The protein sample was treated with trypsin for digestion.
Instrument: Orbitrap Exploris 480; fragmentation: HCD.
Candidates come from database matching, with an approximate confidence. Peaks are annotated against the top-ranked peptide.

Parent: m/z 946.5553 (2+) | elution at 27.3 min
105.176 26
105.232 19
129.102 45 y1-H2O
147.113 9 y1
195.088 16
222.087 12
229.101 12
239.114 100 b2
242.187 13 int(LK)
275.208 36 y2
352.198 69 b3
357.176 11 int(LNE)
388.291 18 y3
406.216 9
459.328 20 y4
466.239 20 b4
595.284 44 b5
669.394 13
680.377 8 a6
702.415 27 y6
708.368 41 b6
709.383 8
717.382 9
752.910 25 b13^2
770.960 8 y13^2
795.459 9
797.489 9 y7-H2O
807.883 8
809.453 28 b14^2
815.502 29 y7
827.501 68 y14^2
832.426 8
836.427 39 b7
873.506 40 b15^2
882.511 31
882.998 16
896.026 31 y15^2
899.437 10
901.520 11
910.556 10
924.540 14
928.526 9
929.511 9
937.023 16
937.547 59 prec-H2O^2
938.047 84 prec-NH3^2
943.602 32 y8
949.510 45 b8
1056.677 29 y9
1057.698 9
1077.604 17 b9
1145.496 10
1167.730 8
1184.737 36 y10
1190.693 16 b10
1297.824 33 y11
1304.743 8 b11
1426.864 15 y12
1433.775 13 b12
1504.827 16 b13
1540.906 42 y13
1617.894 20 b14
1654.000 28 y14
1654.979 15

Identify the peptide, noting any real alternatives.
  THLNELQLKINEALKK | 0.99

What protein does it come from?
RNA polymerase, sigma-24 subunit, ECF subfamily (Amuc_0459, B2UNI5), residues 131 to 146.

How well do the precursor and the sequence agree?
m/z (calc) = 946.5518; error = +3.7 ppm.

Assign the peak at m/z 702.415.
Ion: y6. m/z: 702.415. Corresponds to the last 6 residues (NEALKK), charge 1+.